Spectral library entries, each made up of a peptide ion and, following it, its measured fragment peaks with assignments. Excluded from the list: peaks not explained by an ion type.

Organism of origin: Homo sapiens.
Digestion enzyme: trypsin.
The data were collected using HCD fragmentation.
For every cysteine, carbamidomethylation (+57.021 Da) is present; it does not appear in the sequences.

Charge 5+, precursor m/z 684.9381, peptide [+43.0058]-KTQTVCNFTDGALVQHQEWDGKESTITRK
| 110.0716 | 102 | (Imm-H)
| 120.0811 | 999 | (Imm-F)
| 129.1024 | 520 | (y1-H2O)
| 133.0431 | 215 | (Imm-C(cam))
| 230.1133 | 92 | (internal TQ)
| 242.1505 | 93 | (internal GAL)
| 244.0928 | 180 | (internal DGA)
| 275.0806 | 144 | (internal CN)
| 357.1781 | 107 | (internal DGAL)
| 401.2119 | 115 | (b3)
| 484.2518 | 104 | (b4-H2O)
| 502.2636 | 119 | (b4)
| 510.2977 | 250 | (y9 2+)
| 511.7347 | 139 | (b8 2+)
| 601.3276 | 191 | (b5)
| 660.8446 | 97 | (y11 2+)
| 705.4262 | 273 | (y6)
| 728.3787 | 677 | (y19 3+)
| 744.3375 | 103 | (b6-NH3)
| 761.3624 | 166 | (b6)
| 766.7209 | 605 | (y20 3+)
| 789.3989 | 132 | (y13 2+)
| 800.4043 | 805 | (y21 3+)
| 834.4730 | 248 | (y7)
| 849.4312 | 248 | (y22 3+)
| 857.9290 | 233 | (y14 2+)
| 875.4028 | 338 | (b7)
| 913.4514 | 140 | (b16-H2O 2+)
| 921.9575 | 195 | (y15 2+)
| 971.4897 | 225 | (y16 2+)
| 1028.0396 | 145 | (y17 2+)
Estimated confidence: secure

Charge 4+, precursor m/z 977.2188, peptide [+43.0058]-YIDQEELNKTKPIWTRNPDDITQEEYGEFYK
| 120.0813 | 93 | (Imm-F)
| 129.1024 | 588 | (y1-H2O)
| 136.0758 | 690 | (Imm-Y)
| 147.1125 | 163 | (y1)
| 179.0815 | 949 | (a1)
| 207.0764 | 886 | (b1)
| 230.1511 | 81 | (internal KT)
| 310.1772 | 197 | (y2)
| 320.1612 | 200 | (b2)
| 457.2452 | 161 | (y3)
| 643.3078 | 219 | (y5)
| 806.3691 | 231 | (y6)
| 935.4178 | 246 | (y7)
| 972.9666 | 119 | (parent-NH3 4+)
| 973.2132 | 213 | (parent-NH3 4+ isotope)
| 973.4674 | 285 | (parent-NH3 4+ 2nd isotope)
| 1064.4572 | 267 | (y8)
| 1072.1948 | 98 | (y26 3+)
| 1115.2145 | 167 | (y27 3+)
| 1146.0221 | 105 | (y18 2+)
| 1146.5220 | 232 | (y18 2+ isotope)
| 1157.8964 | 123 | (y28 3+)
| 1192.5105 | 111 | (y9)
| 1193.5195 | 115 | (y9 isotope)
| 1196.2419 | 408 | (y29 3+)
| 1196.5740 | 999 | (y29 3+ isotope)
| 1233.9354 | 131 | (y30 3+)
| 1234.2705 | 411 | (y30 3+ isotope)
| 1242.5830 | 88 | (y20-NH3 2+)
| 1251.0962 | 736 | (y20 2+)
| 1293.5651 | 115 | (y10)
| 1405.6919 | 88 | (b11)
| 1406.6512 | 160 | (y11)
Estimated confidence: secure